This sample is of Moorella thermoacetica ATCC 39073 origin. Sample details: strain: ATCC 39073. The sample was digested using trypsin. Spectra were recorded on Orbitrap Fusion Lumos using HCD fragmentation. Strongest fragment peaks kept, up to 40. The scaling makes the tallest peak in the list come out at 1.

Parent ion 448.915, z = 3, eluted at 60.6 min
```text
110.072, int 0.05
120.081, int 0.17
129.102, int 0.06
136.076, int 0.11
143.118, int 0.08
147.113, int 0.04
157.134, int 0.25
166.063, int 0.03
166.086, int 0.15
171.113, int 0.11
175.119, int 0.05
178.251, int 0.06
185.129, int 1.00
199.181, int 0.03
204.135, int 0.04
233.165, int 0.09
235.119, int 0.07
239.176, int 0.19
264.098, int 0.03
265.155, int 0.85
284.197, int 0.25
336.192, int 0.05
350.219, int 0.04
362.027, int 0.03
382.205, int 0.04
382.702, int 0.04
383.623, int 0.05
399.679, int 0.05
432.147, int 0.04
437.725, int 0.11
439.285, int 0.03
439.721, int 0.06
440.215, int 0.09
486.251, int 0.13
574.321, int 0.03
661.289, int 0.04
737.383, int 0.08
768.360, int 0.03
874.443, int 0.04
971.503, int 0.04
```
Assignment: FLIPHYLQEGK
Probability correct: 99%
Monoisotopic mass: 1343.7238 Da
Backbone bonds with an ion: 6 of 10
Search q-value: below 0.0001
Measured neutral mass: 1343.723 Da
Residues whose order the peaks leave open: F1-I3, L7-E9
Identified fragments: immonium F = 120.08, y8^2 = 486.25, immonium Y = 136.08, y7^2 = 437.73, a2 = 233.17, y6 = 737.38, y1-H2O = 129.10, immonium H = 110.07, y7 = 874.44, y8 = 971.50, y2 = 204.14, y1 = 147.11, y5 = 574.32